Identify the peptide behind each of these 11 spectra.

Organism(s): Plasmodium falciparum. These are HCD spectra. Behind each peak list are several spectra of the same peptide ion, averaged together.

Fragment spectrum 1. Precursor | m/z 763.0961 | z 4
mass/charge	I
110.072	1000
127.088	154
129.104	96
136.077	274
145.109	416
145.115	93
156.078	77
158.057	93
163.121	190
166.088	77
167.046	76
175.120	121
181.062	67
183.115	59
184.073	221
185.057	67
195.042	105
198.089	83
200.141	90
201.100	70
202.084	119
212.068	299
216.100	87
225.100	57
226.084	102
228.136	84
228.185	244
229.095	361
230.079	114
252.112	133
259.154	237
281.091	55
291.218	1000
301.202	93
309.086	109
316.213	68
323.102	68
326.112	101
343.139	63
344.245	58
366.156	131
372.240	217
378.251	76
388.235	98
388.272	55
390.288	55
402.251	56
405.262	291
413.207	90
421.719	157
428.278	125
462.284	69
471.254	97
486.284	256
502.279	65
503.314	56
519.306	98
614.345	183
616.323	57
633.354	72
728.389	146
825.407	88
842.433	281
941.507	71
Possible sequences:
1. [iTRAQ4plex]-NINQNNVVM[Oxidation]NNNNNM[Oxidation]HNNM[Oxidation]NNNK[iTRAQ4plex] - 0.98
PTMs: an iTRAQ 4-plex tag on the N-terminus, oxidation on M9, oxidation on M15, oxidation on M19 and an iTRAQ 4-plex tag on K23
Chemical formula: C112[13C]6H193N43[15N]2O44S3
Theoretical neutral mass: 3048.3552 Da
Bond coverage: 11 of 22
Annotated peaks: 291.218 is y_1; 405.262 is y_2; 519.306 is y_3; 633.354 is y_4; 259.154 is b_1; 372.240 is b_2; 486.284 is b_3; 614.345 is b_4; 728.389 is b_5; 842.433 is b_6; 941.507 is b_7; 388.235 is y_2-17; 502.279 is y_3-17; 616.323 is y_4-17; 825.407 is b_6-17; 344.245 is a_2; 200.141 is internal IN-28; 201.100 is internal NN-28; 228.136 is internal IN; 229.095 is internal NN; 252.112 is internal HN; 343.139 is internal NNN; 366.156 is internal HNN; 110.072 is H immonium; 145.109 is whole tag

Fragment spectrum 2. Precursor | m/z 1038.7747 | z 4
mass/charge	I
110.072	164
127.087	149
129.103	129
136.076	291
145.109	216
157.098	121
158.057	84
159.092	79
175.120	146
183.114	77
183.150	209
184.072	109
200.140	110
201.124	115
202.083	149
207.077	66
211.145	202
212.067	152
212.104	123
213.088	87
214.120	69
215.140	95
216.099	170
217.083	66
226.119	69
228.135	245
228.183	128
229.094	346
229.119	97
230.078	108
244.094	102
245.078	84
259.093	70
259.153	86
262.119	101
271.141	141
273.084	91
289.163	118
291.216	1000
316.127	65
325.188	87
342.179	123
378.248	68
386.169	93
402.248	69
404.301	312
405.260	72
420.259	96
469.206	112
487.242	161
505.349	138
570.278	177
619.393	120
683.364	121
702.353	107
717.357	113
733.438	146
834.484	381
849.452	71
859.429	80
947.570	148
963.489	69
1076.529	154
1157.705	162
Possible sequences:
1. [iTRAQ4plex]-NNNTLFNNINTNNNMNNIISNNSFNPLITNNTLK[iTRAQ4plex] - 0.90
PTMs: an iTRAQ 4-plex tag on the N-terminus and an iTRAQ 4-plex tag on K34
Chemical formula: C170[13C]6H283N53[15N]2O59S
Theoretical neutral mass: 4151.0698 Da
Bond coverage: 11 of 33
Annotated peaks: 291.216 is y_1; 404.301 is y_2; 505.349 is y_3; 619.393 is y_4; 733.438 is y_5; 834.484 is y_6; 947.570 is y_7; 1157.705 is y_9; 259.153 is b_1; 487.242 is b_3; 1076.529 is b_8; 570.278 is b_4-18; 683.364 is b_5-18; 316.127 is internal SNN; 325.188 is internal NPL; 342.179 is internal NNI; 145.109 is whole tag

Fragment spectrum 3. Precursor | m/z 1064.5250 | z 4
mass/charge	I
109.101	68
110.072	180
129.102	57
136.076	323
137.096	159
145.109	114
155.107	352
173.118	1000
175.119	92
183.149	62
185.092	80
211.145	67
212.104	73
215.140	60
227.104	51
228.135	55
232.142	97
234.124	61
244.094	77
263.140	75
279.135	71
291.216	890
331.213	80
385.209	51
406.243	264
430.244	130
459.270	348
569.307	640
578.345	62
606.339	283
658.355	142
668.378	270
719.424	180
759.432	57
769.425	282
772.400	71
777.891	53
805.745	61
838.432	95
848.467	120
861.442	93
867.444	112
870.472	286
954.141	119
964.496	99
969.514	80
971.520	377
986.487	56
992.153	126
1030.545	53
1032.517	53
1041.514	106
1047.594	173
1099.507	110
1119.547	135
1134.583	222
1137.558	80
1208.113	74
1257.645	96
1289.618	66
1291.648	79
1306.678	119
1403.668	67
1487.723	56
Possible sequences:
1. [iTRAQ4plex]-SVQFLEDSSPLSHPIRPESYVSMENFYTTTVYDK[iTRAQ4plex] - 0.99
PTMs: an iTRAQ 4-plex tag on the N-terminus and an iTRAQ 4-plex tag on K34
Chemical formula: C186[13C]6H288N44[15N]2O61S
Theoretical neutral mass: 4254.0711 Da
Bond coverage: 20 of 33
Annotated peaks: 291.216 is y_1; 406.243 is y_2; 569.307 is y_3; 668.378 is y_4; 769.425 is y_5; 870.472 is y_6; 971.520 is y_7; 1134.583 is y_8; 232.142 is b_1; 331.213 is b_2; 459.270 is b_3; 606.339 is b_4; 719.424 is b_5; 848.467 is b_6; 1137.558 is b_9; 969.514 is b_16^2; 838.432 is b_21^3; 867.444 is b_22^3; 954.141 is b_24^3; 1487.723 is b_25^2; 992.153 is b_25^3; 1032.517 is b_8-18; 1119.547 is b_9-18; 777.891 is b_13-17^2; 1291.648 is b_22-18^2; 578.345 is a_4; 183.149 is internal PL-28; 185.092 is internal SP; 211.145 is internal PL; 227.104 is internal PE; 228.135 is internal VQ; 244.094 is internal EN; 263.140 is internal YV; 385.209 is internal SSPL; 110.072 is H immonium; 136.076 is Y immonium; 145.109 is whole tag

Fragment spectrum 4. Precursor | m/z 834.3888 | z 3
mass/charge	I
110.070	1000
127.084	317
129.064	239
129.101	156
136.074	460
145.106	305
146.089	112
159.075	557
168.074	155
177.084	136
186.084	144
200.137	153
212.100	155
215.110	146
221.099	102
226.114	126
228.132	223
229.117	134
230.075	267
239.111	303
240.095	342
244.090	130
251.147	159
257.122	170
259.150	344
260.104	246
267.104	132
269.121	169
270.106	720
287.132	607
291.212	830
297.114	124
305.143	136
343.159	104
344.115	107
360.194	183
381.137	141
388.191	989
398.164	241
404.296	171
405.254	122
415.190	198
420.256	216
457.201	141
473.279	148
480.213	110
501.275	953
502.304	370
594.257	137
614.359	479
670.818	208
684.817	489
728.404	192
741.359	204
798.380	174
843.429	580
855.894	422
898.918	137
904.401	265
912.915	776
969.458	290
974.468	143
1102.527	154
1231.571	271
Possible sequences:
1. [iTRAQ4plex]-NEILNDMQEHLNDNLMQQGT - 0.99
PTMs: an iTRAQ 4-plex tag on the N-terminus
Chemical formula: C99[13C]3H165N30[15N]O38S2
Theoretical neutral mass: 2500.1444 Da
Bond coverage: 17 of 19
Annotated peaks: 177.084 is y_2; 305.143 is y_3; 259.150 is b_1; 388.191 is b_2; 501.275 is b_3; 614.359 is b_4; 728.404 is b_5; 843.429 is b_6; 974.468 is b_7; 1102.527 is b_8; 1231.571 is b_9; 684.817 is b_10^2; 741.359 is b_11^2; 798.380 is b_12^2; 855.894 is b_13^2; 912.915 is b_14^2; 969.458 is b_15^2; 159.075 is y_2-18; 287.132 is y_3-18; 415.190 is y_4-18; 904.401 is b_14-17^2; 360.194 is a_2; 473.279 is a_3; 186.084 is internal QG; 200.137 is internal LN-28; 228.132 is internal LN; 230.075 is internal ND; 239.111 is internal EH-28; 251.147 is internal HL; 257.122 is internal QQ; 260.104 is internal MQ; 267.104 is internal EH; 343.159 is internal LND; 344.115 is internal NDN; 457.201 is internal LNDN; 480.213 is internal HLND; 110.070 is H immonium; 145.106 is whole tag

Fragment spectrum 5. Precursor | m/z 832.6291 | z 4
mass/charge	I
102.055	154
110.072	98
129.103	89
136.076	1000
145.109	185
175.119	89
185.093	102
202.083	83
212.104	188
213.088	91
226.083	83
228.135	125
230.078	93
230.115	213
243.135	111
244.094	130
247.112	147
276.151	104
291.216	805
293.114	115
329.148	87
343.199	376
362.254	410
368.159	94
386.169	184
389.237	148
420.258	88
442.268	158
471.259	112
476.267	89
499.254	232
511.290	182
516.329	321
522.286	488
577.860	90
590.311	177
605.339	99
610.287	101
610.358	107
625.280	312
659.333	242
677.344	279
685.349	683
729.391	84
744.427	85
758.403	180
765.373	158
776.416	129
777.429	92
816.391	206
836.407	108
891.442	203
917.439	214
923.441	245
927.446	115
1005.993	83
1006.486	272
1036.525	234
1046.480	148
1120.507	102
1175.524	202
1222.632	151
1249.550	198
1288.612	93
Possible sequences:
1. [iTRAQ4plex]-MISNSVDDNEYEPSSNLLEETMYC[Carbamidomethyl]AK[iTRAQ4plex] - 0.99
PTMs: an iTRAQ 4-plex tag on the N-terminus, carbamidomethylation on C24 and an iTRAQ 4-plex tag on K26
Chemical formula: C134[13C]6H219N33[15N]2O52S3
Theoretical neutral mass: 3326.4872 Da
Bond coverage: 18 of 25
Annotated peaks: 291.216 is y_1; 362.254 is y_2; 522.286 is y_3; 685.349 is y_4; 816.391 is y_5; 917.439 is y_6; 1046.480 is y_7; 1175.524 is y_8; 1288.612 is y_9; 276.151 is b_1; 389.237 is b_2; 476.267 is b_3; 590.311 is b_4; 677.344 is b_5; 776.416 is b_6; 891.442 is b_7; 1120.507 is b_9; 1249.550 is b_10; 836.407 is y_13-18^2; 659.333 is b_5-18; 758.403 is b_6-18; 185.093 is internal PS; 202.083 is internal SN; 226.083 is internal NE-18; 228.135 is internal NL; 230.078 is internal DN; 243.135 is internal LE; 244.094 is internal NE; 293.114 is internal EY; 386.169 is internal PSSN; 499.254 is internal PSSNL; 102.055 is E immonium; 136.076 is Y immonium; 145.109 is whole tag; 777.429 is b_6 M+1

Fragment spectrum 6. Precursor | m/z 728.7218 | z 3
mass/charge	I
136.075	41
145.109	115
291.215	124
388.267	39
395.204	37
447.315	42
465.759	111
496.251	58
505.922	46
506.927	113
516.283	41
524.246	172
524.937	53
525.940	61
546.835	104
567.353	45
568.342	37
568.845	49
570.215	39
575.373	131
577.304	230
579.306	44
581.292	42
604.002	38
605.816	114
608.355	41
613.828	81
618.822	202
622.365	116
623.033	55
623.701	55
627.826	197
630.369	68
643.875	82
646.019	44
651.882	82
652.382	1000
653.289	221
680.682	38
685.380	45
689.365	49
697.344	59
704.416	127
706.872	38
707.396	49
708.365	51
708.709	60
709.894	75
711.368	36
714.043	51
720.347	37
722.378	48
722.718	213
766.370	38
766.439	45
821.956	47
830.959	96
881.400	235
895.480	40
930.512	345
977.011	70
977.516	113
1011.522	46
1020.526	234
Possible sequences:
1. [iTRAQ4plex]-SYEEIDK[iTRAQ4plex]TPEEQK[iTRAQ4plex]R - 0.99
PTMs: an iTRAQ 4-plex tag on the N-terminus, an iTRAQ 4-plex tag on K7 and an iTRAQ 4-plex tag on K13
Chemical formula: C86[13C]9H154N23[15N]3O32
Theoretical neutral mass: 2183.1435 Da
Bond coverage: 11 of 13
Annotated peaks: 447.315 is y_2; 575.373 is y_3; 704.416 is y_4; 930.512 is y_6; 465.759 is y_6^2; 516.283 is y_7^2; 652.382 is y_8^2; 709.894 is y_9^2; 766.439 is y_10^2; 830.959 is y_11^2; 895.480 is y_12^2; 977.011 is y_13^2; 395.204 is b_2; 524.246 is b_3; 653.289 is b_4; 766.370 is b_5; 881.400 is b_6; 577.304 is b_7^2; 627.826 is b_8^2; 643.875 is y_8-17^2; 821.956 is y_11-18^2; 618.822 is b_8-18^2; 496.251 is a_3; 722.718 is prec-18^3; 136.075 is Y immonium; 145.109 is whole tag; 977.516 is y_13^2 M+1

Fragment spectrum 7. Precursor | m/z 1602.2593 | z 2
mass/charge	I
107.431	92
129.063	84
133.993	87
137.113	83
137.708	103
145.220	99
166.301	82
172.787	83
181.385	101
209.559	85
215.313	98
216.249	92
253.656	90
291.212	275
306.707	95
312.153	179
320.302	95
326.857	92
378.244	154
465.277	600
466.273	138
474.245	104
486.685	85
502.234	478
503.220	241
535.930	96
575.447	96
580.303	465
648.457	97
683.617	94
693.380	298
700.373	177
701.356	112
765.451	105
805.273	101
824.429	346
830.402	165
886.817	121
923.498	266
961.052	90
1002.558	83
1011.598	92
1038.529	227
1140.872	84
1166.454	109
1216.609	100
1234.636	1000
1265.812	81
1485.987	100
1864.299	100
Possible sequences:
1. [iTRAQ4plex]-NNEVVENNNNDNNNNIPVDVMIDSSK[iTRAQ4plex] - 0.90
PTMs: an iTRAQ 4-plex tag on the N-terminus and an iTRAQ 4-plex tag on K26
Chemical formula: C124[13C]6H211N39[15N]2O51S
Theoretical neutral mass: 3202.5040 Da
Bond coverage: 11 of 25
Annotated peaks: 291.212 is y_1; 378.244 is y_2; 465.277 is y_3; 580.303 is y_4; 693.380 is y_5; 824.429 is y_6; 923.498 is y_7; 1038.529 is y_8; 1234.636 is y_10; 502.234 is b_3; 700.373 is b_5; 1216.609 is y_10-18; 474.245 is a_3; 312.153 is internal PVD; 466.273 is y_3 M+1

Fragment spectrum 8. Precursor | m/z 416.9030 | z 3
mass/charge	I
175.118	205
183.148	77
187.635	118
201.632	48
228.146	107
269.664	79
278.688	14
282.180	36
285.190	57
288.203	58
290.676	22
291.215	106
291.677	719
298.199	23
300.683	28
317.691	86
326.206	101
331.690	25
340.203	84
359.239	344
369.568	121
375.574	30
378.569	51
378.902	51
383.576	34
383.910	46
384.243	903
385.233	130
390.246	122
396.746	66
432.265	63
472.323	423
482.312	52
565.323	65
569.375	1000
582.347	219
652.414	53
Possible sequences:
1. [iTRAQ4plex]-RTPT[Phospho]PLALR - 0.98
PTMs: an iTRAQ 4-plex tag on the N-terminus and phosphorylation on T4
Chemical formula: C49[13C]3H94N16[15N]O16P
Theoretical neutral mass: 1247.6873 Da
Bond coverage: 6 of 8
Annotated peaks: 175.118 is y_1; 288.203 is y_2; 359.239 is y_3; 472.323 is y_4; 569.375 is y_5; 285.190 is y_5^2; 201.632 is b_2^2; 652.414 is y_6-98; 385.233 is b_2-17; 582.347 is b_4-98; 291.677 is b_4-98^2; 340.203 is b_5-98^2; 396.746 is b_6-98^2; 432.265 is b_7-98^2; 384.243 is prec-98^3; 282.180 is internal PLA

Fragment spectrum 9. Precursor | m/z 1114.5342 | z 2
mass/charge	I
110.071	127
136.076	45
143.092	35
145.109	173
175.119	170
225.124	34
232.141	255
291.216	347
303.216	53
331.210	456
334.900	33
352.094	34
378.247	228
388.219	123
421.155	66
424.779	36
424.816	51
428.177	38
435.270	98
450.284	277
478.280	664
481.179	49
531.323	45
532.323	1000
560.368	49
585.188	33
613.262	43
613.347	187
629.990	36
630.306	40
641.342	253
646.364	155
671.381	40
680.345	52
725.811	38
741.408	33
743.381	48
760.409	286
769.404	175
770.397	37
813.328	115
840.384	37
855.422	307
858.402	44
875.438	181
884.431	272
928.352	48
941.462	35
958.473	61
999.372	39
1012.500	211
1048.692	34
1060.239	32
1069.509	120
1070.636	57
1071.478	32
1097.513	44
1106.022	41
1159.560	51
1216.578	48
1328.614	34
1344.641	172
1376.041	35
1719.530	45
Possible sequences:
1. [iTRAQ4plex]-SVFYQDGQFHDNNPGSK[iTRAQ4plex] - 0.99
PTMs: an iTRAQ 4-plex tag on the N-terminus and an iTRAQ 4-plex tag on K17
Chemical formula: C93[13C]6H142N26[15N]2O31
Theoretical neutral mass: 2227.0538 Da
Bond coverage: 16 of 16
Annotated peaks: 291.216 is y_1; 378.247 is y_2; 435.270 is y_3; 532.323 is y_4; 646.364 is y_5; 760.409 is y_6; 875.438 is y_7; 1012.500 is y_8; 1159.560 is y_9; 1344.641 is y_11; 232.141 is b_1; 331.210 is b_2; 478.280 is b_3; 641.342 is b_4; 769.404 is b_5; 884.431 is b_6; 941.462 is b_7; 1069.509 is b_8; 1216.578 is b_9; 743.381 is y_6-17; 858.402 is y_7-17; 303.216 is a_2; 450.284 is a_3; 613.347 is a_4; 741.408 is a_5; 1106.022 is prec-17^2; 481.179 is internal HDNN; 110.071 is H immonium; 136.076 is Y immonium; 145.109 is whole tag; 770.397 is b_5 M+1

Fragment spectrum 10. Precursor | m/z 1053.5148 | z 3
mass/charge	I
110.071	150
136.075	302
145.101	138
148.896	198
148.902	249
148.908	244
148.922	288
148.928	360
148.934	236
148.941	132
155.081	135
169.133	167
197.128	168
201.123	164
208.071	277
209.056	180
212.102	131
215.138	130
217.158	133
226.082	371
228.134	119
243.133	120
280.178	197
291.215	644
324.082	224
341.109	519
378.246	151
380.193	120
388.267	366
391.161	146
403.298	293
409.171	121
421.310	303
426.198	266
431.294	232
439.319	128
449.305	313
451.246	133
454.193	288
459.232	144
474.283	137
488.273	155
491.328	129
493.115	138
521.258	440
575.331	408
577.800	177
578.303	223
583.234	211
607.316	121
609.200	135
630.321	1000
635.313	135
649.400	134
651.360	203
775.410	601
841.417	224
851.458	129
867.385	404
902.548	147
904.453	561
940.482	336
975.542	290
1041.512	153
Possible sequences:
1. [iTRAQ4plex]-Q[Gln->pyro-Glu]NDLEANVQFQQYLADLHEAETWIR - 0.90
PTMs: an iTRAQ 4-plex tag on the N-terminus and cyclisation to pyroglutamate on Q1
Chemical formula: C138[13C]3H208N37[15N]O45
Theoretical neutral mass: 3157.5227 Da
Bond coverage: 7 of 24
Annotated peaks: 474.283 is y_3; 575.331 is y_4; 775.410 is y_6; 904.453 is y_7; 1041.512 is y_8; 521.258 is y_8^2; 577.800 is y_9^2; 635.313 is y_10^2; 110.071 is H immonium; 136.075 is Y immonium; 578.303 is y_9^2 M+1

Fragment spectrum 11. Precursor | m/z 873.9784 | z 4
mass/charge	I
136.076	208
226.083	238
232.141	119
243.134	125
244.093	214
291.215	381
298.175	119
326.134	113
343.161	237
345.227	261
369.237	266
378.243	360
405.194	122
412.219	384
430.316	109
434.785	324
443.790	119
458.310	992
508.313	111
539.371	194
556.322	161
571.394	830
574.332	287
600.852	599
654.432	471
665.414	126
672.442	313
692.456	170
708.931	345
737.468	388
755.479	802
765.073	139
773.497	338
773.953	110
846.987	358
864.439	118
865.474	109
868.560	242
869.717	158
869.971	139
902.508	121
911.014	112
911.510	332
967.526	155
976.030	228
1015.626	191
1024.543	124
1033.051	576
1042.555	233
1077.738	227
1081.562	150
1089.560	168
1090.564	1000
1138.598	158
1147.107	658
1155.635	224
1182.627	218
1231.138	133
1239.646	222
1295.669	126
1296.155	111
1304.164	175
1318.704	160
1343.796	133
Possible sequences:
1. [iTRAQ4plex]-SILITTIENALDNEEFESHDK[iTRAQ4plex]IK[iTRAQ4plex]EK[iTRAQ4plex] - 0.99
PTMs: an iTRAQ 4-plex tag on the N-terminus, an iTRAQ 4-plex tag on K21, an iTRAQ 4-plex tag on K23 and an iTRAQ 4-plex tag on K25
Chemical formula: C143[13C]12H254N36[15N]4O50
Theoretical neutral mass: 3491.8846 Da
Bond coverage: 20 of 24
Annotated peaks: 291.215 is y_1; 692.456 is y_3; 1077.738 is y_5; 539.371 is y_5^2; 665.414 is y_7^2; 708.931 is y_8^2; 846.987 is y_10^2; 911.510 is y_11^2; 976.030 is y_12^2; 1033.051 is y_13^2; 1090.564 is y_14^2; 1147.107 is y_15^2; 765.073 is y_15^3; 1182.627 is y_16^2; 1239.646 is y_17^2; 1304.164 is y_18^2; 232.141 is b_1; 345.227 is b_2; 458.310 is b_3; 571.394 is b_4; 672.442 is b_5; 773.497 is b_6; 1015.626 is b_8; 902.508 is y_11-18^2; 967.526 is y_12-17^2; 1024.543 is y_13-17^2; 1081.562 is y_14-18^2; 1138.598 is y_15-17^2; 1231.138 is y_17-17^2; 654.432 is b_5-18; 755.479 is b_6-18; 868.560 is b_7-18; 430.316 is a_3; 869.717 is prec-17^4; 226.083 is internal EN-18; 243.134 is internal IE; 244.093 is internal EN; 343.161 is internal LDN; 869.971 is prec-17^4 M+1